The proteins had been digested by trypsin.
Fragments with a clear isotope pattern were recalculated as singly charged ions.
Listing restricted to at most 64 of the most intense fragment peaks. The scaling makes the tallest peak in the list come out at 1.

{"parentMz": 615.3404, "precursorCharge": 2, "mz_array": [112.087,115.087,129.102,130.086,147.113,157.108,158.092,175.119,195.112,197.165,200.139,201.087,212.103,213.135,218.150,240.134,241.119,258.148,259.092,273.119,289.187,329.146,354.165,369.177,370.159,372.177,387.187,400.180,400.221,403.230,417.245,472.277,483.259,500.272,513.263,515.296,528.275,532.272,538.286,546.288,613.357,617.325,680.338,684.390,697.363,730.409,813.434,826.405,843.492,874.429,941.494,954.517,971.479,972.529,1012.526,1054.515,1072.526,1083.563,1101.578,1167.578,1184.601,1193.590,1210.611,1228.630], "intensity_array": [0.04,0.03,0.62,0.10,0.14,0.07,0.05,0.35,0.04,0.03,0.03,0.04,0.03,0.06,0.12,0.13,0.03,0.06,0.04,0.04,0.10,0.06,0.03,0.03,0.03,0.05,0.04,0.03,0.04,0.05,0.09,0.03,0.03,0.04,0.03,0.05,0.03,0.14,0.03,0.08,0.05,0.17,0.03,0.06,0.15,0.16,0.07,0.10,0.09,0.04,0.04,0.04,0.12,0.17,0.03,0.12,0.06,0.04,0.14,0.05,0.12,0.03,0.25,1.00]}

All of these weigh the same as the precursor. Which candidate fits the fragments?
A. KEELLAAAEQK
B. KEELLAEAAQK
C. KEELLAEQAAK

C, sequence KEELLAEQAAK. Matches among the b and y ions: 13 for A, 15 for B and 19 for C.

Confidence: firm
Labelled peaks:
y1-H2O 129.102
y1-NH3 130.086
y1 147.113
y2-H2O 200.139
y2 218.150
b2-H2O 240.134
b2-NH3 241.119
b2 258.148
y3 289.187
internal AEQ 329.146
internal EEL-H2O 354.165
b3-H2O 369.177
b3-NH3 370.159
internal EEL 372.177
b3 387.187
internal AEQA 400.180
y4-NH3 400.221
y4 417.245
a4 472.277
b4 500.272
y5-H2O 528.275
y5 546.288
b5 613.357
y6 617.325
b6 684.390
y7 730.409
b7 813.434
y8 843.492
b8 941.494
y9-H2O 954.517
y9 972.529
b9 1012.526
b10 1083.563
y10 1101.578